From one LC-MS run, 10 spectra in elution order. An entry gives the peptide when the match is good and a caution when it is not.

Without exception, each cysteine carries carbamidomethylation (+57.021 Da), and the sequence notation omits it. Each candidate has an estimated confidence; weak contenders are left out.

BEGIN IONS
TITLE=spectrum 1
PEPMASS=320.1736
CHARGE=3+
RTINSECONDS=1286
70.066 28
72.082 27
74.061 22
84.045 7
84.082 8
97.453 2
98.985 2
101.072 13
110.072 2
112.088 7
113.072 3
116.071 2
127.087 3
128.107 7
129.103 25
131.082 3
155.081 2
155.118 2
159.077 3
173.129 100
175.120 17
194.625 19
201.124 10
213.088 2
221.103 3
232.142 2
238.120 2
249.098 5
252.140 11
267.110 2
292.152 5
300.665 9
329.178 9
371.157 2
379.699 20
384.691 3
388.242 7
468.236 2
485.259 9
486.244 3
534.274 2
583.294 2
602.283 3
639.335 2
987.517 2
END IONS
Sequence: TVTGPDGRR
Assignment confidence: 99%
Mods: none
Mass error: -0.2 ppm
Backbone bonds with an ion: 6 of 8
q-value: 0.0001
Identified fragments:
imm(P)	70.066
imm(V)	72.082
a1	74.061
imm(R-NH3)	112.088
internal-GP-CO	127.087
internal-TG-CO	131.082
internal-GP	155.081
internal-TG	159.077
a2	173.129
y1	175.120
y3++	194.625
b2	201.124
internal-PD	213.088
y4++	252.140
y5-NH3++	292.152
y5++	300.665
y6++	329.178
internal-TGPD	371.157
y7++	379.699
y3	388.242
y4-H2O	485.259
y4-NH3	486.244
y5-NH3	583.294
y6-H2O	639.335

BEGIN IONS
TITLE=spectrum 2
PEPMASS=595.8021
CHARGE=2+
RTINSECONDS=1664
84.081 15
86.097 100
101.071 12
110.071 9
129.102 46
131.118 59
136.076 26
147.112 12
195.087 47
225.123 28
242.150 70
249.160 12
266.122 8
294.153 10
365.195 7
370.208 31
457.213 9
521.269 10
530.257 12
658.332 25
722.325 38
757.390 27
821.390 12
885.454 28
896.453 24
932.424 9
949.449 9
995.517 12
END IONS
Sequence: LQQVHQYM[Oxidation]K
Assignment confidence: 99%
Mods: oxidation on M8
Mass error: -1.5 ppm
Backbone bonds with an ion: 6 of 8
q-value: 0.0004
Identified fragments:
imm(K-NH3)	84.081
imm(L/I)	86.097
imm(Q)	101.071
imm(H)	110.071
y1-H2O	129.102
imm(Y)	136.076
y1	147.112
b2-NH3	225.123
b2	242.150
internal-HQ	266.122
y2	294.153
internal-QVH	365.195
b3	370.208
y3	457.213
y4-CH4SO	521.269
y5-CH4SO	658.332
y5	722.325
y6	821.390
y7-CH4SO	885.454
y7-NH3	932.424
y7	949.449

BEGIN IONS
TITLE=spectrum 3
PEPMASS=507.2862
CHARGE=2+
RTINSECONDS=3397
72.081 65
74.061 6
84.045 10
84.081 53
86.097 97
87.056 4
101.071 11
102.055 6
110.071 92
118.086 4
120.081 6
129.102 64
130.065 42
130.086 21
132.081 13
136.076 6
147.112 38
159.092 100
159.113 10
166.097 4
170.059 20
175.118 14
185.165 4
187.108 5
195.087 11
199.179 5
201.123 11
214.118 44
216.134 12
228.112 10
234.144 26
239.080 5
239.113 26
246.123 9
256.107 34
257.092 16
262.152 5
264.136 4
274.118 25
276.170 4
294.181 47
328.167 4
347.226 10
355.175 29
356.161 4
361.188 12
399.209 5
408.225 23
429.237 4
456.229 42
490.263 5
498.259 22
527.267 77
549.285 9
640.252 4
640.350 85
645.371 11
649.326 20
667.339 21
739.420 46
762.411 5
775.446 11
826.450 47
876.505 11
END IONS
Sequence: HTLISDISK
Assignment confidence: 99%
Mods: none
Mass error: +2.5 ppm
Backbone bonds with an ion: 6 of 8
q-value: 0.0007
From protein: Thioredoxin peroxidase 1 (PBANKA_1302800, A0A509AR63)
Location: 100-108
Protein's organism: Plasmodium berghei
Identified fragments:
imm(T)	74.061
imm(K-NH3)	84.081
imm(L/I)	86.097
imm(H)	110.071
y1-H2O	129.102
y1-NH3	130.086
y1	147.112
y2-H2O	216.134
y2	234.144
b2	239.113
y3	347.226
y5	549.285
b6-H2O	649.326
b6	667.339
b7-H2O	762.411
y7	775.446
y8	876.505

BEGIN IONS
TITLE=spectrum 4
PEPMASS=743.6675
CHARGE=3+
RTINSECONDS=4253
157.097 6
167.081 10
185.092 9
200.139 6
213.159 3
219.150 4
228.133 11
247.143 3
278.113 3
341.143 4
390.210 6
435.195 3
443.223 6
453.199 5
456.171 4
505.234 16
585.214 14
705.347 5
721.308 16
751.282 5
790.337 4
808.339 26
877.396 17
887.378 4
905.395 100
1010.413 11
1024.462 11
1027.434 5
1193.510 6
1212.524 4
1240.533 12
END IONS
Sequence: NLNTPNEDEPSIPSTDDNTR
Assignment confidence: 90%
Mods: none
Mass error: -1.0 ppm
Backbone bonds with an ion: 8 of 19
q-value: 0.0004
From protein: Early transcribed membrane protein (PBANKA_0201600, A0A509AE46)
Location: 132-151
Protein's organism: Plasmodium berghei
Identified fragments:
internal-PS-CO	157.097
internal-PS-H2O	167.081
internal-PS	185.092
a2	200.139
b2	228.133
internal-PNE	341.143
y3	390.210
b4	443.223
y8++	453.199
internal-PNED	456.171
y4	505.234
internal-PNEDE	585.214
y6	721.308
y7-H2O	790.337
y7	808.339
y8-H2O	887.378
y8	905.395
b9	1027.434
b11-H2O	1193.510

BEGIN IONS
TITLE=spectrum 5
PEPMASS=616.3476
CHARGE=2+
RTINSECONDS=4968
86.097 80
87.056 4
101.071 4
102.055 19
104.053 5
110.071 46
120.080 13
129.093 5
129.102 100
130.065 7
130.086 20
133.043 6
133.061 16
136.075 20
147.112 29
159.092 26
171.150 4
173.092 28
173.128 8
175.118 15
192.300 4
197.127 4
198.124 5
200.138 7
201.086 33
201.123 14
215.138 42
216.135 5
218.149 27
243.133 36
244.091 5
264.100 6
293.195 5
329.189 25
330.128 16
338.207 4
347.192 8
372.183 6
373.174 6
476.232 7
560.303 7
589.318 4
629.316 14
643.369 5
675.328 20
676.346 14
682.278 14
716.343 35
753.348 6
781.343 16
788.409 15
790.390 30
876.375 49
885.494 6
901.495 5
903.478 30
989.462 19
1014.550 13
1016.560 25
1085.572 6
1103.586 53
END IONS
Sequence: KSLLNSLEEAK
Assignment confidence: 99%
Mods: none
Mass error: -1.1 ppm
Backbone bonds with an ion: 10 of 10
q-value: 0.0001
Identified fragments:
imm(L/I)	86.097
imm(N)	87.056
imm(E)	102.055
y1-H2O	129.102
y1-NH3	130.086
y1	147.112
b2-H2O	198.124
y2-H2O	200.138
y2-NH3	201.123
b2	216.135
y2	218.149
internal-EEA	330.128
y3	347.192
y4	476.232
y5	589.318
b6	643.369
y6	676.346
y7	790.390
b8	885.494
y8	903.478
b9	1014.550
y9	1016.560
b10	1085.572
y10	1103.586
Another precursor seems to contribute: EIICSWNPGR (2+), giving y1 175.118, b2 243.133, y3 329.189, y5 629.316, y6 716.343, y7 876.375, y8 989.462

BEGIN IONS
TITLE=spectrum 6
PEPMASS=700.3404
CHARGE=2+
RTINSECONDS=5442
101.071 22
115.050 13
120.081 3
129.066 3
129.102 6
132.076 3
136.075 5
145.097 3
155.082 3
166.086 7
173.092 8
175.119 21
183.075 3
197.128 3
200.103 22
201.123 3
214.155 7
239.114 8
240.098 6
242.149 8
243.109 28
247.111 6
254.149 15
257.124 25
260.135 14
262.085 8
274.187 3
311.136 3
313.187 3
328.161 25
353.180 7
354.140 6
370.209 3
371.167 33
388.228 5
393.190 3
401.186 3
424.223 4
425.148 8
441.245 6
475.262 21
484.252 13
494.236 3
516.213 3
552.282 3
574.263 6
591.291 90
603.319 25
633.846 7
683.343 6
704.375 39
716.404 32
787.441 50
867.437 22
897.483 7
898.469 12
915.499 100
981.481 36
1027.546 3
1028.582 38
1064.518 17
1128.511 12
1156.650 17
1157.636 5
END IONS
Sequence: ATVM[Oxidation]NYLPTSMR
Assignment confidence: 99%
Mods: oxidation on M4
Mass error: +1.9 ppm
Backbone bonds with an ion: 9 of 11
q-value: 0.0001
Identified fragments:
imm(Y)	136.075
a2	145.097
b2-H2O	155.082
b2	173.092
y1	175.119
b3-H2O	254.149
y3	393.190
b4-H2O	401.186
internal-M[Oxidation]NY	425.148
y4	494.236
b5-NH3	516.213
y5-NH3	574.263
y5	591.291
y6	704.375
y7	867.437
y8	981.481
y9-CH4SO	1064.518
y9	1128.511

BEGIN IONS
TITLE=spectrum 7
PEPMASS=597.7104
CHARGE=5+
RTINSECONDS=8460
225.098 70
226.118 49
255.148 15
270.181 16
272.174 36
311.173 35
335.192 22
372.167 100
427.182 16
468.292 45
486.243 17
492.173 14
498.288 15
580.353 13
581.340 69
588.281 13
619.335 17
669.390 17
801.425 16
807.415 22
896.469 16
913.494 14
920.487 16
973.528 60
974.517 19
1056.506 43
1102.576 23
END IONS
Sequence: SHFPQSWLWTIEELKEPEKNGISTK
Assignment confidence: 90%
Mods: none
Mass error: +2.6 ppm
Backbone bonds with an ion: 7 of 24
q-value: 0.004
Identified fragments:
b2	225.098
y3	335.192
b3	372.167
b7-NH3++	427.182
y6	619.335
y14++	801.425
y9	973.528
y10	1102.576

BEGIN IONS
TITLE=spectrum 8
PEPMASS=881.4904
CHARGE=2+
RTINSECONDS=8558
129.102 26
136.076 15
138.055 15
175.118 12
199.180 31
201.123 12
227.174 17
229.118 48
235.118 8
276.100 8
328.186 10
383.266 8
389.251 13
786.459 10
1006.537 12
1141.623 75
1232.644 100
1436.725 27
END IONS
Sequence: LIVGFPEYGHTFILR
Assignment confidence: 99%
Mods: none
Mass error: +2.8 ppm
Backbone bonds with an ion: 7 of 14
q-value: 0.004
Identified fragments:
imm(Y)	136.076
y1	175.118
a2	199.180
b2	227.174
b4	383.266
y6	786.459
y8	1006.537
y10	1232.644
y12	1436.725

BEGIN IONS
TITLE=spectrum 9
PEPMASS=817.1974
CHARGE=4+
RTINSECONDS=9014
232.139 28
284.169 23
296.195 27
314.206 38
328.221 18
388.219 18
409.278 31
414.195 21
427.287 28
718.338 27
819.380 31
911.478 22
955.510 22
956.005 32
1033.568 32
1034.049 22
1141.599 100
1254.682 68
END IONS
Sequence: LVTLLSGSLTSQGVELNADILGTDKINTGAHK
Assignment confidence: 60%
Close rivals: anything else, 40%
Identified fragments:
y2	284.169
b3-H2O	296.195
b3	314.206
internal-TLL	328.221
b4-H2O	409.278
b4	427.287
y18++	955.510
y18++ iso1	956.005
y20++	1033.568
y11	1141.599
y12	1254.682

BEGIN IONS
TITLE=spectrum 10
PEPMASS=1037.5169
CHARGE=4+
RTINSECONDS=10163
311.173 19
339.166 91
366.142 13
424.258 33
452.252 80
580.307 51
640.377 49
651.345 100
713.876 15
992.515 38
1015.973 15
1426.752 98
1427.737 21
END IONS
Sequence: [Gln->pyro-Glu]-QNLLQAAGNVGQASGELLQQIGESDTDPHFQDVLMQLAK
Assignment confidence: 60%
Close rivals: anything else, 40%
Identified fragments:
a3	311.173
b3	339.166
a4	424.258
b4	452.252
b5	580.307
b6	651.345
y12++	713.876
b10	992.515
y18++	1015.973
y12	1426.752

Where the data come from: Digest: trypsin. Run on Q Exactive Plus.